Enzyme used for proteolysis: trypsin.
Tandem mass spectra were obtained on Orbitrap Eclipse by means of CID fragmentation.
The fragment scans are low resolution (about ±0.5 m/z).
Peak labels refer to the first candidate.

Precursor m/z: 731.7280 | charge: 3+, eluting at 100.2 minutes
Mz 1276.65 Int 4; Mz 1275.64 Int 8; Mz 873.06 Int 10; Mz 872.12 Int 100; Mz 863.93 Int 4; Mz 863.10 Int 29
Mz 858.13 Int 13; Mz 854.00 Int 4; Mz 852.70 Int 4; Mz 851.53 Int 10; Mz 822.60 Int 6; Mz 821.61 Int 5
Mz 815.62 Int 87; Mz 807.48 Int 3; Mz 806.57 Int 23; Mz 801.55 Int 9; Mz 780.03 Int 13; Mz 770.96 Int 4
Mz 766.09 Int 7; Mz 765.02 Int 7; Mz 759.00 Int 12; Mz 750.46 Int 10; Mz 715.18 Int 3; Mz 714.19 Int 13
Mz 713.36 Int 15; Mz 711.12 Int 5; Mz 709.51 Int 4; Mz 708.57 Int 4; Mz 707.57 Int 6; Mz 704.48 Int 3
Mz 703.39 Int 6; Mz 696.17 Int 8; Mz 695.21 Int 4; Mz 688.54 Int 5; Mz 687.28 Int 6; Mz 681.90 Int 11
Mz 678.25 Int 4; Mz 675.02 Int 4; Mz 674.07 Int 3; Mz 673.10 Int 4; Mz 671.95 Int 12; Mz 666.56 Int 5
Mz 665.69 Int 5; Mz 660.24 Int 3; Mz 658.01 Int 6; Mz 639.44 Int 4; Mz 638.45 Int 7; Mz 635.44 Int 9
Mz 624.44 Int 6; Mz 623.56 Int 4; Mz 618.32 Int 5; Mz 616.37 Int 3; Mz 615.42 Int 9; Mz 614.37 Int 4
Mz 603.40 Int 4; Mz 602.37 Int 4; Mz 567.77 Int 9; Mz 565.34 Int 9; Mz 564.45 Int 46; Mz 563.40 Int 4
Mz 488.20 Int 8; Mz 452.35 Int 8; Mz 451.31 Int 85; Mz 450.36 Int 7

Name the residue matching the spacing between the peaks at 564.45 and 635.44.
gap=70.99; residue=alanine (A); residue mass=71.04

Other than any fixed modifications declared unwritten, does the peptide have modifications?
Yep: a TMTpro tag on K17.

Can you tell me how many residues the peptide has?
17 residues.

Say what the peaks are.
451.31 y1, 564.45 y2, 635.44 y3, 750.46 y4, 851.53 y5, 615.42 b11 2+, 671.95 b12 2+, 780.03 b14 2+, 815.62 b15 2+, 872.12 b16 2+, 713.36 b13-H2O 2+, 806.57 b15-H2O 2+, 863.10 b16-H2O 2+, 452.35 y1 M+1, 565.34 y2 M+1, 852.70 y5 M+1

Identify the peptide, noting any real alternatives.
TAHSFEQVLTDITDAIK[+304.2071] - 99%

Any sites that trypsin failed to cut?
The peptide contains none.

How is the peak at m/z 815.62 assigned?
It is b15 2+ at m/z 815.62: the first 15 residues (TAHSFEQVLTDITDA), charge 2+.